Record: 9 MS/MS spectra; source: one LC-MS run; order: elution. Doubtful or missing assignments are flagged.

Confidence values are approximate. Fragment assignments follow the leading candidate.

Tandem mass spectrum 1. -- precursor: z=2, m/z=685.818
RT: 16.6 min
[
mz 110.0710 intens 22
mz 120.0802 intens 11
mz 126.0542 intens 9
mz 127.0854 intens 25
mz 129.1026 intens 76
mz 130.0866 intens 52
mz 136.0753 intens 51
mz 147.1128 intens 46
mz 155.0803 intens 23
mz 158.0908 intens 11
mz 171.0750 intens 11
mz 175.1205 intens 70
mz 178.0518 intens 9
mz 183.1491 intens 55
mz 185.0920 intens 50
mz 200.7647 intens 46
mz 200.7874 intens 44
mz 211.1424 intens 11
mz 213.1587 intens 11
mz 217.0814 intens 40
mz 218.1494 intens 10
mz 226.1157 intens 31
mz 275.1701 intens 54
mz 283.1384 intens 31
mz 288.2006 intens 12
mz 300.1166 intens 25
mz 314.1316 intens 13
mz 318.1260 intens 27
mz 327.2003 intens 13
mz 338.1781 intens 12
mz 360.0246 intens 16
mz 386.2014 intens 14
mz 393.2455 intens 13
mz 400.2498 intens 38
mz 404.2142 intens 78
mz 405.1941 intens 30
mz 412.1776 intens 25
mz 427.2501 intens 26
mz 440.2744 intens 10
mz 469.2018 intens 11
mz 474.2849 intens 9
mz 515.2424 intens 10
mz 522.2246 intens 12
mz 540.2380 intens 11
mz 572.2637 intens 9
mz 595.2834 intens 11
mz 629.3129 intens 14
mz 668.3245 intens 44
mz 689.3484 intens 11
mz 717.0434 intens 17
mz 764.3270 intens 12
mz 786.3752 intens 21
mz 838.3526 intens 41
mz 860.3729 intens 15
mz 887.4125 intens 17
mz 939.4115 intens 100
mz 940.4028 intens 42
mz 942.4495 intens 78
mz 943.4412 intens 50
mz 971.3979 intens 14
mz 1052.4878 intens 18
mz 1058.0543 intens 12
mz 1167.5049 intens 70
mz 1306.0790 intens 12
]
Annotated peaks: 175.1205 = y1, 338.1781 = y2, 595.2834 = y4, 838.3526 = y6, 939.4115 = y7, 1052.4878 = y8, 1167.5049 = y9, 318.1260 = b3, 158.0908 = y1-NH3, 185.0920 = b2-H2O, 300.1166 = b3-H2O, 136.0753 = imm Y
ID: TTDLTNEQEYR selected as M+1 [high]

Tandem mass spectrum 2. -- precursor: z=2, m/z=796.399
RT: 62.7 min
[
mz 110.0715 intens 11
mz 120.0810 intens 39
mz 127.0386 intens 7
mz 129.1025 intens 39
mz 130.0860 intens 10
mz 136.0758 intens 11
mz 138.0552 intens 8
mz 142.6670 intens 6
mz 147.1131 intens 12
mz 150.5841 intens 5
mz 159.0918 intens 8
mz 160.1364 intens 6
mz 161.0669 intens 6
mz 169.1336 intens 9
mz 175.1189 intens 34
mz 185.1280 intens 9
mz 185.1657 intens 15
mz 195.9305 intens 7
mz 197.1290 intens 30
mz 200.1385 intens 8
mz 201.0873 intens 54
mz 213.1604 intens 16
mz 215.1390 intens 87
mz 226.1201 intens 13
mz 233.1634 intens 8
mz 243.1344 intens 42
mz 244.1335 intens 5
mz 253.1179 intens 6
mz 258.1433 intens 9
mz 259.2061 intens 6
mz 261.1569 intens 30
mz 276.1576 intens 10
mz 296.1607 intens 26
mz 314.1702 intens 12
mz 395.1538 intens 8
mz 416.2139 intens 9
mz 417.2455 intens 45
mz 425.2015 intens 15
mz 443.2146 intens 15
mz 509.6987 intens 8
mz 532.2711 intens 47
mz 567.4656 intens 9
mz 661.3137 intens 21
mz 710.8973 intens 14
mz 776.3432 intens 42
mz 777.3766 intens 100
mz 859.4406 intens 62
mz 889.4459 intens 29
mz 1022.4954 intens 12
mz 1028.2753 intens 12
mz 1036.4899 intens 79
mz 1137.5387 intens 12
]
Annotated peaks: 147.1131 = y1, 261.1569 = y2, 417.2455 = y4, 532.2711 = y5, 661.3137 = y6, 776.3432 = y7, 1036.4899 = y9, 243.1344 = b2, 314.1702 = b3, 443.2146 = b4, 129.1025 = y1-H2O, 130.0860 = y1-NH3, 244.1335 = y2-NH3, 296.1607 = b3-H2O, 425.2015 = b4-H2O, 215.1390 = a2, 185.1280 = internal IA, 201.0873 = internal AE, 120.0810 = imm F
ID: EIAEIFLDEN[Deamidated]GVNK [high]

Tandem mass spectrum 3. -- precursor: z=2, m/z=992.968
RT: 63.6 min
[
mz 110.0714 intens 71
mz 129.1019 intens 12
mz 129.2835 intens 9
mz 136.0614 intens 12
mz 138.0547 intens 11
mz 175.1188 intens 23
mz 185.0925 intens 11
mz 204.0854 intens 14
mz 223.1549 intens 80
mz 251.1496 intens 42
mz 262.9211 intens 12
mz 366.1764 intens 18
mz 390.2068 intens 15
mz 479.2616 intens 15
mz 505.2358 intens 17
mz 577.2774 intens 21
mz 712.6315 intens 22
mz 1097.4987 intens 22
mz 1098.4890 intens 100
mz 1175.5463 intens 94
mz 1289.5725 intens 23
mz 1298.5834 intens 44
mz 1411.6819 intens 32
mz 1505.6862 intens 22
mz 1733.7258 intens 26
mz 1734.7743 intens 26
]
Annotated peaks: 175.1188 = y1, 577.2774 = y4, 1175.5463 = y9, 1505.6862 = y12, 251.1496 = b2, 366.1764 = b3, 479.2616 = b4, 223.1549 = a2, 110.0714 = imm H
ID: HIDITDNPLIC[Carbamidomethyl]DC[Carbamidomethyl]ELR selected as M+1 [fairly high]

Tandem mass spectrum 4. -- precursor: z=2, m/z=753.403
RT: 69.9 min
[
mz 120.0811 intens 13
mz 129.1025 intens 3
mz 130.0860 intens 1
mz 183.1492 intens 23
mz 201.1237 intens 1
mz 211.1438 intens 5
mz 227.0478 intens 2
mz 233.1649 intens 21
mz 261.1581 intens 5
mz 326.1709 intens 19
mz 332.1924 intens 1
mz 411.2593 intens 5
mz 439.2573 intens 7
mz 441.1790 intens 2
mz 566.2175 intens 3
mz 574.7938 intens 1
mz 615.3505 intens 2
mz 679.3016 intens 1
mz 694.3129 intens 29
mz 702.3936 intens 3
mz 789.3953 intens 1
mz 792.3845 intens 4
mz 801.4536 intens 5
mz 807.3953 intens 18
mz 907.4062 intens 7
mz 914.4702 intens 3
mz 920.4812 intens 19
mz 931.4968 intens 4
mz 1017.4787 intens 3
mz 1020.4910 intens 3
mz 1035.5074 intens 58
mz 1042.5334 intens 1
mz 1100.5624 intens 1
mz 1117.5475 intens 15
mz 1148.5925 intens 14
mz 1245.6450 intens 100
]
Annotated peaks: 332.1924 = y4, 694.3129 = y7, 807.3953 = y8, 920.4812 = y9, 1035.5074 = y10, 1148.5925 = y11, 574.7938 = y11++, 261.1581 = b2, 1245.6450 = b11, 129.1025 = y1-H2O, 130.0860 = y1-NH3, 233.1649 = a2, 183.1492 = internal IP-CO, 211.1438 = internal IP, 326.1709 = internal PID, 439.2573 = internal IPID, 120.0811 = imm F
ID: FIPIDILPNEAGGK with a sodium ion in place of a proton (+21.982 Da) (unlocalised) [fairly high]

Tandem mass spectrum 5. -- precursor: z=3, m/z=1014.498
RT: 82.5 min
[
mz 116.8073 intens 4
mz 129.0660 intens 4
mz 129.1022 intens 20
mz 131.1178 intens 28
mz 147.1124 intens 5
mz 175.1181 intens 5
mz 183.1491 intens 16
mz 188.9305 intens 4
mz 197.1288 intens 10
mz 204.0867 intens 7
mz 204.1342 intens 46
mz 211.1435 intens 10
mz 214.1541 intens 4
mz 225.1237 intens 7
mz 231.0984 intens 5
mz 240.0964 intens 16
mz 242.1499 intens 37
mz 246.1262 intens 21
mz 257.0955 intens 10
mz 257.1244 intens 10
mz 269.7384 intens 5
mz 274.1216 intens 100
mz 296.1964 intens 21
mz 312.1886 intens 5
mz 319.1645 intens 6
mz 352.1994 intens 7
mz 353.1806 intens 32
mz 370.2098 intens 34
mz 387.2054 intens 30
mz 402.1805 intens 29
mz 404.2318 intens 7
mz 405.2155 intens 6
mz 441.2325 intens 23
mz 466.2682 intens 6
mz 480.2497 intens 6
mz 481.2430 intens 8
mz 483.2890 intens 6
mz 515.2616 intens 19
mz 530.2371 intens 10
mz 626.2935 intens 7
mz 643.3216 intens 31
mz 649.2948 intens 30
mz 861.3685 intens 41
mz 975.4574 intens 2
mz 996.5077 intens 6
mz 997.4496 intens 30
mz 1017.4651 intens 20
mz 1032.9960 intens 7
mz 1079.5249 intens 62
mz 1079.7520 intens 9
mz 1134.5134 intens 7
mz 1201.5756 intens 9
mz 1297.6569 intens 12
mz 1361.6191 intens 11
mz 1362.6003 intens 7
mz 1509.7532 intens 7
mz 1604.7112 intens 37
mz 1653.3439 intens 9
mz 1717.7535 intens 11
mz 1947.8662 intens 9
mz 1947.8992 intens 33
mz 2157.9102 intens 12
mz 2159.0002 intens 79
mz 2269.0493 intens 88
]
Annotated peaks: 147.1124 = y1, 204.1342 = y2, 319.1645 = y3, 649.2948 = y6, 861.3685 = y8, 1017.4651 = y9, 1201.5756 = y11, 1361.6191 = y12, 1604.7112 = y14, 1947.8992 = y17, 1079.5249 = y19++, 274.1216 = b2, 387.2054 = b3, 515.2616 = b4, 643.3216 = b5, 129.1022 = y1-H2O, 2269.0493 = y20-NH3, 626.2935 = b5-NH3, 246.1262 = a2, 183.1491 = internal PI-CO, 211.1435 = internal PI, 214.1541 = internal LQ-CO, 231.0984 = internal TE, 242.1499 = internal LQ, 257.1244 = internal QQ, 312.1886 = internal PIT, 370.2098 = internal LQQ, 402.1805 = internal C[Carbamidomethyl]LQ, 441.2325 = internal PITE, 483.2890 = internal LQQL, 530.2371 = internal C[Carbamidomethyl]LQQ
ID: LC[Carbamidomethyl]LQQLQPITEINEC[Carbamidomethyl]ALRPDIC[Carbamidomethyl]GN[Deamidated]GK [high]

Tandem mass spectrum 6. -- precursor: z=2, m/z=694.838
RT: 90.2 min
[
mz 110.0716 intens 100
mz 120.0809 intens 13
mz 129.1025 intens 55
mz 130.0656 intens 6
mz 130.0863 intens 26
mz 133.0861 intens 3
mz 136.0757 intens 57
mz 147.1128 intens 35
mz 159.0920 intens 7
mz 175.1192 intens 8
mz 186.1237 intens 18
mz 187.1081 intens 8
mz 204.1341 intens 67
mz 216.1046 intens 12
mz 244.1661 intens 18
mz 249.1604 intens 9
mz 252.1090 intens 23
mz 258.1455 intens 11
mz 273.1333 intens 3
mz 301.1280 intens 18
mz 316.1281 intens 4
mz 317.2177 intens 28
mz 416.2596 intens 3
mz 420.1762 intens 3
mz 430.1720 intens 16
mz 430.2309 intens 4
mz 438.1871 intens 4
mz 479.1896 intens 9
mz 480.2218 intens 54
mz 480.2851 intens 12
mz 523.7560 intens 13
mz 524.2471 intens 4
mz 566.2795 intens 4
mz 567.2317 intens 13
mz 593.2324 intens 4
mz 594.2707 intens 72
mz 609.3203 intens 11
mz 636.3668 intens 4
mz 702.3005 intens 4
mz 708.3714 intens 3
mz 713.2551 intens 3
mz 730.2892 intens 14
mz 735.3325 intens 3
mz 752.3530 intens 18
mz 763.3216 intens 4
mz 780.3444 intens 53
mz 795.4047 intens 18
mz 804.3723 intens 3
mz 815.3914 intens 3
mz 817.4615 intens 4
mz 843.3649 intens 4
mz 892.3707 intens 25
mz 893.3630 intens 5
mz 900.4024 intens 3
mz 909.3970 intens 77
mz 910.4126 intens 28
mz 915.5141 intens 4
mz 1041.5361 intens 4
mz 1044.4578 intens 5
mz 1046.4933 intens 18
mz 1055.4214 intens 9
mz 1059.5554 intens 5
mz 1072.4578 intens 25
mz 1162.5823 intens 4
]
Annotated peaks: -
ID: unknown

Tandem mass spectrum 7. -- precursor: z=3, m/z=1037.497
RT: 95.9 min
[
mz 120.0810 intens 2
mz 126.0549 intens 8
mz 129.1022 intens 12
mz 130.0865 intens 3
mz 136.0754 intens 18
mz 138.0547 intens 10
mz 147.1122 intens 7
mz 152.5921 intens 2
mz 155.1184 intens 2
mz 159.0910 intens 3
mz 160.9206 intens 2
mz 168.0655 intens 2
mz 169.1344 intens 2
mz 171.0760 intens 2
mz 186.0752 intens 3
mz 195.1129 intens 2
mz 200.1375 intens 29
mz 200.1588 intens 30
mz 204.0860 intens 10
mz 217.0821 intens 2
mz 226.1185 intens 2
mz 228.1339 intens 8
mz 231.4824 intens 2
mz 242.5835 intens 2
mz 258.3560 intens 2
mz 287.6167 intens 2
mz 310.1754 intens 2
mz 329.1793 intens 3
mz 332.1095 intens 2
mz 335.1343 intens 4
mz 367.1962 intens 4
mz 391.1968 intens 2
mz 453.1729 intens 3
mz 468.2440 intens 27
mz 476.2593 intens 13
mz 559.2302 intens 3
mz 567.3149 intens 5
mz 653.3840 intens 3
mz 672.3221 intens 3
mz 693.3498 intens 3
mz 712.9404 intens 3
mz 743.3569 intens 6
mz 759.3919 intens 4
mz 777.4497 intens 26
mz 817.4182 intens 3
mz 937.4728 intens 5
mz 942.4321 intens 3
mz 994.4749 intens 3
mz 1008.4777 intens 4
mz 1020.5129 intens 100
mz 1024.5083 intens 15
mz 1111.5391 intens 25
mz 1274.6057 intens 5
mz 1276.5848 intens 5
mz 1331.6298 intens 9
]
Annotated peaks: 147.1122 = y1, 310.1754 = y2, 367.1962 = y3, 468.2440 = y4, 567.3149 = y5, 777.4497 = y7, 937.4728 = y8, 1024.5083 = y9, 1111.5391 = y10, 1274.6057 = y11, 1331.6298 = y12, 228.1339 = b2, 329.1793 = b3, 559.2302 = b5, 672.3221 = b6, 743.3569 = b7, 129.1022 = y1-H2O, 130.0865 = y1-NH3, 200.1375 = a2, 217.0821 = internal TD, 332.1095 = internal TDD, 335.1343 = internal YNG, 391.1968 = internal IYN, 136.0754 = imm Y
ID: NITDDLAGKPMTMIYNGYSSC[Carbamidomethyl]PLVTGYK selected as M+1 [fairly high]

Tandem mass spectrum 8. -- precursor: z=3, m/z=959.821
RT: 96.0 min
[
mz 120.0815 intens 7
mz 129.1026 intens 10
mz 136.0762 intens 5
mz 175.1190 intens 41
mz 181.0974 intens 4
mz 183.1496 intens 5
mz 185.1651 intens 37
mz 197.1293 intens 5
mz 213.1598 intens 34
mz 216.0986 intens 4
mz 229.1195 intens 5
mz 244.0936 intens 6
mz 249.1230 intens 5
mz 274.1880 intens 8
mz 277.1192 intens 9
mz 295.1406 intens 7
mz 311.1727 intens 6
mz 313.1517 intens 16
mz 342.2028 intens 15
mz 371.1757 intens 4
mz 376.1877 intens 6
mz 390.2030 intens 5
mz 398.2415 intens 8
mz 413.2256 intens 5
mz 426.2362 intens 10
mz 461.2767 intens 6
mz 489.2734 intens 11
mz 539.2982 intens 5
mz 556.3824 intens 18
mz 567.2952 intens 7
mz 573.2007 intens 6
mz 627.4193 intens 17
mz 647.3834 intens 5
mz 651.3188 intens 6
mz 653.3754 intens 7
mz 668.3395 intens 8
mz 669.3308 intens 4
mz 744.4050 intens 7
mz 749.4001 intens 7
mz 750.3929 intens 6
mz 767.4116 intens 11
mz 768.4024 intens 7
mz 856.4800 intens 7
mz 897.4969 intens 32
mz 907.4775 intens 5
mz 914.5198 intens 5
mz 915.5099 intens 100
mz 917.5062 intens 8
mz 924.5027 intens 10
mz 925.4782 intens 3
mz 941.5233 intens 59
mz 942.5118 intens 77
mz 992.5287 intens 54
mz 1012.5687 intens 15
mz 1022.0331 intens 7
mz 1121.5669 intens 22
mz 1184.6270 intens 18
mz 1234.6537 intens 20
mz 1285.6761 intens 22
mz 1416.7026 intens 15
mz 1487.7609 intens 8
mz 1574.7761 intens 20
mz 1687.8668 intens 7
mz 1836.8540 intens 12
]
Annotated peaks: 175.1190 = y1, 992.5287 = y8, 1121.5669 = y9, 1234.6537 = y10, 213.1598 = b2, 413.2256 = b4-H2O, 185.1651 = a2, 371.1757 = internal LC[Carbamidomethyl]P
ID: IVMSMLC[Carbamidomethyl]PIGPESNILEPNELQVHR selected as M+1 [medium]; IVMSMLC[Carbamidomethyl]PIGPESN[Deamidated]ILEPNELQVHR [very low]

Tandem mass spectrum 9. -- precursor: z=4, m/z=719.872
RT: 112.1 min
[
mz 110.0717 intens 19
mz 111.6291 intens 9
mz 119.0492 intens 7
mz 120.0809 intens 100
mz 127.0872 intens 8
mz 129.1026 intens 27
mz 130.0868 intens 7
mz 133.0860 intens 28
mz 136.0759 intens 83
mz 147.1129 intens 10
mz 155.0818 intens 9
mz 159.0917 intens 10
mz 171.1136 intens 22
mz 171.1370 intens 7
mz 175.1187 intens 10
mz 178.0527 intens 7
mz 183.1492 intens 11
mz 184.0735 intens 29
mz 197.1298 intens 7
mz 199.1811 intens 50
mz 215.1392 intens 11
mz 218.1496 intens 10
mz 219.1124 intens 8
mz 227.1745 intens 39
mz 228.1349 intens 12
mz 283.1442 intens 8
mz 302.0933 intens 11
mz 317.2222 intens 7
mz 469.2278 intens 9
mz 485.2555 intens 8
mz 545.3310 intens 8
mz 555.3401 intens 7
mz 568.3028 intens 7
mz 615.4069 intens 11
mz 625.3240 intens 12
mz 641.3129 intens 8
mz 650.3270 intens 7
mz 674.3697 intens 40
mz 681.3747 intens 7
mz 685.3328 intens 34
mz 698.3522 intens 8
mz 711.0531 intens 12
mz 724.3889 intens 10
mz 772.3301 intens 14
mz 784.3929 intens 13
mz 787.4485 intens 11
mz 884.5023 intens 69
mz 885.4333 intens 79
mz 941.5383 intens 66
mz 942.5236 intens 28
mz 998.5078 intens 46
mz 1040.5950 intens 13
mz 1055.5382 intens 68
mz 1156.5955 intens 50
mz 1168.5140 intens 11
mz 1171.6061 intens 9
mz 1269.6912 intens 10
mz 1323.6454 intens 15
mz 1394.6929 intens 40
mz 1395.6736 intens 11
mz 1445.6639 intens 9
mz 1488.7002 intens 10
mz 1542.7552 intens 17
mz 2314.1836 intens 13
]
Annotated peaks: 147.1129 = y1, 218.1496 = y2, 317.2222 = y3, 545.3310 = y5, 674.3697 = y6, 787.4485 = y7, 884.5023 = y8, 941.5383 = y9, 1040.5950 = y10, 227.1745 = b2, 998.5078 = b9, 1323.6454 = b12, 1394.6929 = b13, 129.1026 = y1-H2O, 130.0868 = y1-NH3, 1055.5382 = y19-H2O++, 199.1811 = a2, 127.0872 = internal GP-CO, 155.0818 = internal GP, 171.1136 = internal VA, 219.1124 = internal AF, 469.2278 = internal PIEE, 110.0717 = imm H, 120.0809 = imm F, 136.0759 = imm Y
ID: ILAGDYDHLPEVAFYMVGPIEEVVAK selected as M+1 [high]

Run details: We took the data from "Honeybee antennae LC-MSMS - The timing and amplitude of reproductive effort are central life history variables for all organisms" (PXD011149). The sample was sourced from Apis mellifera. Nurse bee antennae homogenized in liquid nitrogen, urea/thiourea/CHAPS lysis, trypsin digestion, high pH reversed-phase fractionation into 7 fractions; nano-LC-MS/MS on Q Exactive HF with EASY-nLC 1200; label-free quantification in PEAKS. Cleavage enzyme: trypsin.